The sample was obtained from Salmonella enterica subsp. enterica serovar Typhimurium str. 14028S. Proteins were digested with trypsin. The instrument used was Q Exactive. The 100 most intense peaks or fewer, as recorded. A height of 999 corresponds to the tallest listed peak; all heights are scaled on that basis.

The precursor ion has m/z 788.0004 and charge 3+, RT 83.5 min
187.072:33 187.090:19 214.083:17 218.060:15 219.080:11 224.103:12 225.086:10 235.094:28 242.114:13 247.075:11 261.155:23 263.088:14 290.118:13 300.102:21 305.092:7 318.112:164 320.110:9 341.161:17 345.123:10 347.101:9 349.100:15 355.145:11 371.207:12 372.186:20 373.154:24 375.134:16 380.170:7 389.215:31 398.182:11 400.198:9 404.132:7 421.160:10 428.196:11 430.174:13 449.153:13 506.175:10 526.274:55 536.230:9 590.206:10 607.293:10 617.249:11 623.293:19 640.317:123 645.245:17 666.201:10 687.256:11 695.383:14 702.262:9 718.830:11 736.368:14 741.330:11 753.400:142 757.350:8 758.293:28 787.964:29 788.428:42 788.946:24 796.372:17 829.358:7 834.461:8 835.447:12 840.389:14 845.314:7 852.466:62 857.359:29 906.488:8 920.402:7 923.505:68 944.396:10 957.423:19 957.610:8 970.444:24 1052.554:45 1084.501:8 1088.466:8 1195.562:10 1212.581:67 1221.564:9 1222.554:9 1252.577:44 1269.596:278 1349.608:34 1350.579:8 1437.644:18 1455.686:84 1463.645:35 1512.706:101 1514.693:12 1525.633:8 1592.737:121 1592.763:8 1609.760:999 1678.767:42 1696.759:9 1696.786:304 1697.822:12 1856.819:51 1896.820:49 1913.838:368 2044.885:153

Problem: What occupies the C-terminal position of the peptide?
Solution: K = lysine.

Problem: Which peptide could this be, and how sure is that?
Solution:
* ADMMGC[Carbamidomethyl]SPGWGC[Carbamidomethyl]EAVINHQNK - firm, 99%

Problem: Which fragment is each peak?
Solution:
* 261.155 = y2+
* 389.215 = y3+
* 526.274 = y4+
* 640.317 = y5+
* 753.400 = y6+
* 852.466 = y7+
* 923.505 = y8+
* 1052.554 = y9+
* 1212.581 = y10+
* 1269.596 = y11+
* 1455.686 = y12+
* 1512.706 = y13+
* 1609.760 = y14+
* 1696.786 = y15+
* 1856.819 = y16+
* 1913.838 = y17+
* 957.423 = y17++
* 2044.885 = y18+
* 1088.466 = y19++
* 187.072 = b2+
* 318.112 = b3+
* 449.153 = b4+
* 506.175 = b5+
* 666.201 = b6+
* 371.207 = y3-H2O+
* 372.186 = y3-NH3+
* 623.293 = y5-NH3+
* 736.368 = y6-NH3+
* 835.447 = y7-NH3+
* 906.488 = y8-NH3+
* 1195.562 = y10-NH3+
* 1252.577 = y11-NH3+
* 1592.737 = y14-NH3+
* 796.372 = y14-H2O++
* 1678.767 = y15-H2O+
* 840.389 = y15-NH3++
* 920.402 = y16-NH3++
* 1896.820 = y17-NH3+
* 300.102 = b3-H2O+
* 290.118 = a3+
* 421.160 = a4+
* 218.060 = GC[Carbamidomethyl] internal
* 219.080 = DM-CO internal
* 224.103 = SPG-H2O internal
* 235.094 = MM-CO internal
* 242.114 = SPG internal
* 247.075 = DM internal
* 263.088 = MM internal
* 305.092 = GC[Carbamidomethyl]S internal
* 320.110 = MMG internal
* 341.161 = PGW internal
* 345.123 = C[Carbamidomethyl]SP internal
* 347.101 = GC[Carbamidomethyl]E internal
* 349.100 = MGC[Carbamidomethyl] internal
* 380.170 = NHQ internal
* 398.182 = PGWG internal
* 428.196 = SPGW internal
* 687.256 = PGWGC[Carbamidomethyl]E internal